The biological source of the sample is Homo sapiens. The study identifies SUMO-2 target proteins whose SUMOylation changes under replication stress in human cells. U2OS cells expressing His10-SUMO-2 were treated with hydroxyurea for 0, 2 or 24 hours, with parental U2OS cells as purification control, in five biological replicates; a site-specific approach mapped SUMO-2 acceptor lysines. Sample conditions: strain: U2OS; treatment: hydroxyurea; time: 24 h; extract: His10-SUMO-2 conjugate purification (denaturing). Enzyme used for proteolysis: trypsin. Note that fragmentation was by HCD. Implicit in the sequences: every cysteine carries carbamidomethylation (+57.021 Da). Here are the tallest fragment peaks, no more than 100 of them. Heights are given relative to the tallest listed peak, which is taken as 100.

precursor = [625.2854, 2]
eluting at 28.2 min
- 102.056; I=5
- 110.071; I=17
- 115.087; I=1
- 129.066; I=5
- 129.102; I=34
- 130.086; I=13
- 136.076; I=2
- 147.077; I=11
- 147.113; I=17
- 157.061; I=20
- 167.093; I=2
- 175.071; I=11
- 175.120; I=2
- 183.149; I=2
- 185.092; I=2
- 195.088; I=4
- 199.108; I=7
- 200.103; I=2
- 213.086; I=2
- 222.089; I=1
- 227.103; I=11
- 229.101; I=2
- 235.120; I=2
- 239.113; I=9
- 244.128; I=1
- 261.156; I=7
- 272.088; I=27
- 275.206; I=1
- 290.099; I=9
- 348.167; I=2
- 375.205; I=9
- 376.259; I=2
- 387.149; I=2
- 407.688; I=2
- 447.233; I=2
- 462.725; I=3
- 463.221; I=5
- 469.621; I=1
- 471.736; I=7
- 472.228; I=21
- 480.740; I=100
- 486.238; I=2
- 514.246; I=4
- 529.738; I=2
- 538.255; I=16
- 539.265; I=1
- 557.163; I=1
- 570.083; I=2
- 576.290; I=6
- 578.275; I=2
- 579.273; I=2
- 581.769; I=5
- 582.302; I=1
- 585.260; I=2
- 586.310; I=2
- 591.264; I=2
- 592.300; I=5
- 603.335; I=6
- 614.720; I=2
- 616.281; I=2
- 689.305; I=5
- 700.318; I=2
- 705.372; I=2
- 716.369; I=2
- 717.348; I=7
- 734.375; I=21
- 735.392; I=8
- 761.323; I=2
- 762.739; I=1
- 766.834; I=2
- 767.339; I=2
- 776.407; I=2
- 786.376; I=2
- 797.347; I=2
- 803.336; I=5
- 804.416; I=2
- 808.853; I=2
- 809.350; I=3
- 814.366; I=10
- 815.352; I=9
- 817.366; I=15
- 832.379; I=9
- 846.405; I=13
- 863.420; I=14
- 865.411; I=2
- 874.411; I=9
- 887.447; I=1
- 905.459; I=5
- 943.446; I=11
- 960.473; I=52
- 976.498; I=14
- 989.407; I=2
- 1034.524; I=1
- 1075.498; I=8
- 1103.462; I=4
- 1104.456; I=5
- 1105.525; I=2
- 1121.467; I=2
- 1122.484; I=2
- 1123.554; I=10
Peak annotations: y1 (147.113); y2 (261.156); y3 (447.233); y4 (603.335); y5 (734.375); y6 (863.420); y7 (960.473); y7^2 (480.740); y8 (1075.498); y8^2 (538.255); y9^2 (581.769); b2 (175.071); b3 (290.099); b4 (387.149); b7 (803.336); b8 (989.407); b9 (1103.462); y1-H2O (129.102); y1-NH3 (130.086); y2-NH3 (244.128); y4-NH3 (586.310); y5-NH3 (717.348); y7-NH3 (943.446); y7-H2O^2 (471.736); y7-NH3^2 (472.228); y8-NH3^2 (529.738); b2-H2O (157.061); b3-H2O (272.088); a2 (147.077); p-H2O^2 (616.281); int. DP-CO (185.092); int. PE-CO (199.108); int. DP (213.086); int. PE (227.103); int. PEMR (514.246); int. PEMRWN (814.366); immonium E (102.056); b9 M+1 (1104.456)
Candidate sequences:
- SSDPEMRWNK, 99%
Mods: none
Chemical formula: C52H80N16O18S
Precursor mass error: +0.4 ppm
Protein: Transcription factor E3 (TFE3, P19532)
Protein positions: 376-385
Stretches of unproven order: none